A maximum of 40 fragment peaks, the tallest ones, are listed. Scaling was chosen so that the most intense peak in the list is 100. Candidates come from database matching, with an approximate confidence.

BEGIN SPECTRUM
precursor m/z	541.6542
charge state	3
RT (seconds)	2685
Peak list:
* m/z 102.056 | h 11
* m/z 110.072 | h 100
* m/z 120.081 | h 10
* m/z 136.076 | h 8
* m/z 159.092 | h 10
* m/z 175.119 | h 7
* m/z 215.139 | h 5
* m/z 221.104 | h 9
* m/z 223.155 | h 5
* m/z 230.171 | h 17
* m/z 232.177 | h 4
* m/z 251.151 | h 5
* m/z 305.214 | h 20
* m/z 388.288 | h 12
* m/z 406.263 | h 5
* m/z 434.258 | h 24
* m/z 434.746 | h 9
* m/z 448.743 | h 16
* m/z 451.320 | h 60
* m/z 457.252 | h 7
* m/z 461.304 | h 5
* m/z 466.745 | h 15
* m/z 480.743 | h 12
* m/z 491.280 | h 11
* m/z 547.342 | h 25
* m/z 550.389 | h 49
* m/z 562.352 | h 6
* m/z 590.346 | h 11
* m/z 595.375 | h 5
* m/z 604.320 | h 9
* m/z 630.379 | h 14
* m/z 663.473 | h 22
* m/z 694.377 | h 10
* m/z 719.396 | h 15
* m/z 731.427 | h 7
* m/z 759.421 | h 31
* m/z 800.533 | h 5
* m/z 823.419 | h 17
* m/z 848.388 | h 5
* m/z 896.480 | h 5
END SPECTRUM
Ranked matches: {"[TMTpro]-ELM[Oxidation]EHLVK[TMTpro]": 0.99}
PTMs: a TMTpro tag on the N-terminus, oxidation on M3 and a TMTpro tag on K8; Elemental formula: C60[13C]14H125N13[15N]4O20S; Calculated monoisotopic mass: 1621.9359 Da; Share of listed intensity explained: 67%; Cleavages seen: 7 of 7; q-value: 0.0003
Peak labels: 102.06 is imm E; 110.07 is imm H; 223.16 is internal HL-CO; 251.15 is internal HL; 305.21 is cleaved tag; 406.26 is a1+; 434.26 is b1+; 451.32 is y1+; 480.74 is b5++; 547.34 is b2+; 550.39 is y2+; 630.38 is b3-CH4SO+; 663.47 is y3+; 694.38 is b3+; 759.42 is b4-CH4SO+; 800.53 is y4+; 823.42 is b4+; 896.48 is b5-CH4SO+

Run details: Sample: Arabidopsis thaliana. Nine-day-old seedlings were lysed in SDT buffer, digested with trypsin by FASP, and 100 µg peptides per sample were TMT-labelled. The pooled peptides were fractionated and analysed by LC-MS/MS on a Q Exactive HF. Experimental condition: material: seedlings; medium: MS solid medium. Proteins were digested with trypsin. Peptides were fragmented with HCD and the spectra were recorded on Q Exactive HF.